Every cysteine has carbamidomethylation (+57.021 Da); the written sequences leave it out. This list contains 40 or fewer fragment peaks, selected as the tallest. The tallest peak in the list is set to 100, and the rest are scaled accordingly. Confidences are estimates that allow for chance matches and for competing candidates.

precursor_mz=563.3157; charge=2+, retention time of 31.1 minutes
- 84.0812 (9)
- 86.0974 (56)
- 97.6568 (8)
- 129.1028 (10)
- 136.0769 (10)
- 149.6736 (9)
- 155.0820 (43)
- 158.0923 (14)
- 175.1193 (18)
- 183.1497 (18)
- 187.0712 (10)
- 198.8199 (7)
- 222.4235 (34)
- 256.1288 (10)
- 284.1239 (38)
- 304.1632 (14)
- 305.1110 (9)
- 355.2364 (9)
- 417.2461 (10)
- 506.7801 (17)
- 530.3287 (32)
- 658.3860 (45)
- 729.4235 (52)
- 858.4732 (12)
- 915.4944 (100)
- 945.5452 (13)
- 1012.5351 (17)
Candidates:
1) LPGEAQLIER | confident, 99%
Intensity explained: 81%
Cleavages seen: 9 of 9
Neutral mass: 1124.617 Da
Stretches of unproven order: none
Assigned peaks: 86.10 is L/I immonium, 155.08 is internal PG, 158.09 is y1-NH3, 175.12 is y1, 183.15 is a2, 187.07 is internal GE, 284.12 is internal PGE, 304.16 is y2, 355.24 is internal QLI, 417.25 is y3, 506.78 is y9^2, 530.33 is y4, 658.39 is y5, 729.42 is y6, 858.47 is y7, 915.49 is y8, 1012.54 is y9

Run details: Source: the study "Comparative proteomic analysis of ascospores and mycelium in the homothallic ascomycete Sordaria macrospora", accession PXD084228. organism=Sordaria macrospora. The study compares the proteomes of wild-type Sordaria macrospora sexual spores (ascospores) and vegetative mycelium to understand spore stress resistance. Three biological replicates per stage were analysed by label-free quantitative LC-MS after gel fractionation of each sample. The sample: genotype: wild type; medium: SWG medium. The proteins underwent trypsin digestion. Spectra from Q Exactive HF, fragmentation method HCD.